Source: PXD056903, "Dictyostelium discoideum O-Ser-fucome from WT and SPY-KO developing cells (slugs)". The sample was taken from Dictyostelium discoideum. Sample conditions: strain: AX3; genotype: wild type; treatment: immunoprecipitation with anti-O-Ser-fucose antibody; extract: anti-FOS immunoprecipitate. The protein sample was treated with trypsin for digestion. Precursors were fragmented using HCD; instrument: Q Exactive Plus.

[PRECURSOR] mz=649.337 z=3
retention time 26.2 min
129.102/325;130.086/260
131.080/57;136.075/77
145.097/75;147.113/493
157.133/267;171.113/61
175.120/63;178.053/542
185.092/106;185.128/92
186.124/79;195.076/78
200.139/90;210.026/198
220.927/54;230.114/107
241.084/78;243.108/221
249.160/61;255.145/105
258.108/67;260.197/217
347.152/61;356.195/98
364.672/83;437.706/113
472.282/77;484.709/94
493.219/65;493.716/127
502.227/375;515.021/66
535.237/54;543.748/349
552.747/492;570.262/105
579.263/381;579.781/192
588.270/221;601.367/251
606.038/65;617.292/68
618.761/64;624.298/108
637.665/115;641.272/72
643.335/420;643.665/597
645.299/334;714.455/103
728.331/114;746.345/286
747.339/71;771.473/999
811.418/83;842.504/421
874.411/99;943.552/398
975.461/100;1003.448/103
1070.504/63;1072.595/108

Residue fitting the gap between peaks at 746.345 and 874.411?
The gap comes to 128.066. The residue that fits is glutamine (Q), residue mass 128.059.

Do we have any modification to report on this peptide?
Nope.

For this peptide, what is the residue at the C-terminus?
Lysine, symbol K.

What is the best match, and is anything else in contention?
* TGSRNETQETAGLNQVLK (prob. 0.99)

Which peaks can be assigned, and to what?
129.102 is y1-H2O; 130.086 is y1-NH3; 131.080 is a2; 147.113 is y1; 171.113 is internal GL; 230.114 is internal TQ; 243.108 is internal NQ; 258.108 is internal QE; 260.197 is y2; 356.195 is internal LNQ; 364.672 is b7-H2O(2+); 437.706 is b8(2+); 472.282 is y9(2+); 493.219 is b9-H2O(2+); 493.716 is b9-NH3(2+); 502.227 is b9(2+); 543.748 is b10-H2O(2+); 552.747 is b10(2+); 579.263 is b11-H2O(2+); 588.270 is b11(2+); 601.367 is y5; 643.335 is parent-H2O(3+); 643.665 is parent-NH3(3+); 645.299 is b6; 714.455 is y6; 728.331 is b7-H2O; 746.345 is b7; 771.473 is y7; 842.504 is y8; 874.411 is b8; 943.552 is y9; 1003.448 is b9; 1072.595 is y10

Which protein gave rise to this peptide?
Mitochondrial-processing peptidase subunit alpha-2 (mppA2, Q54F93), residues 53 to 70.